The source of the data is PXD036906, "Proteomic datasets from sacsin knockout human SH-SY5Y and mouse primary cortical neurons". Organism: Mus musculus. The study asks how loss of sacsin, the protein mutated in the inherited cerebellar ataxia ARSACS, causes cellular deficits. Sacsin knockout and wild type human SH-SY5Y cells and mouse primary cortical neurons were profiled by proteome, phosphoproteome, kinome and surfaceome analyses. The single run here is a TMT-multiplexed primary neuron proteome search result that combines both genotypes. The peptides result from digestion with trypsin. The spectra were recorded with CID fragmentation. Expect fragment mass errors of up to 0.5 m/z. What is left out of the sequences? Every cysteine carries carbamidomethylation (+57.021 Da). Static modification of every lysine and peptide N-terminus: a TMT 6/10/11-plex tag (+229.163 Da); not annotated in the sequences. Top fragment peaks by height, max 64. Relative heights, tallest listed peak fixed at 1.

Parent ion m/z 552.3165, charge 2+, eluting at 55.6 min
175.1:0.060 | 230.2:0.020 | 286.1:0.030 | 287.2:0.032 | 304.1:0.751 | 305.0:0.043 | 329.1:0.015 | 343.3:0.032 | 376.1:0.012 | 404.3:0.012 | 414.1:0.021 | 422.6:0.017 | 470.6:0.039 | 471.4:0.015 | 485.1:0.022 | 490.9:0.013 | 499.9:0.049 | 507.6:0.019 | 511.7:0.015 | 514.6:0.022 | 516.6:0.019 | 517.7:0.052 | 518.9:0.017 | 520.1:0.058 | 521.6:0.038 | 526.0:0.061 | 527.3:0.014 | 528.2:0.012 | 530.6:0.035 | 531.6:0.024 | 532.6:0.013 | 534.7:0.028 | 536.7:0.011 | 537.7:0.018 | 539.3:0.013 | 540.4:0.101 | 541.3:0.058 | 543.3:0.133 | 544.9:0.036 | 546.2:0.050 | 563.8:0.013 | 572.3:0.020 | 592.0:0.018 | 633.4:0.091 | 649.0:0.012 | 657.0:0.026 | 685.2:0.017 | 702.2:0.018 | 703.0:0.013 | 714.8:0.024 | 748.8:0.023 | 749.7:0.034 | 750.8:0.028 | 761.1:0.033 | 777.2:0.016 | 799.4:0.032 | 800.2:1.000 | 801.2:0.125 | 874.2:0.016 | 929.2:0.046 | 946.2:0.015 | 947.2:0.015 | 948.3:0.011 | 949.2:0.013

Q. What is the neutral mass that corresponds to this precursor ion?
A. The value is 1102.618 Da, the product of (m/z − 1.00728) and 2.

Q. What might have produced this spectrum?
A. LAASLDER, fairly high, 95%

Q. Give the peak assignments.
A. 175.1 (y_1), 286.1 (y_2-H2O), 304.1 (y_2), 343.3 (b_1), 414.1 (b_2), 485.1 (b_3), 543.3 (precursor-H2O++), 800.2 (b_6), 801.2 (b_6 isotope)

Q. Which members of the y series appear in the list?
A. y1 and y2.

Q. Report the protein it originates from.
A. Voltage-dependent calcium channel beta subunit-associated regulatory protein (Cbarp, Q66L44), residues 660 to 667.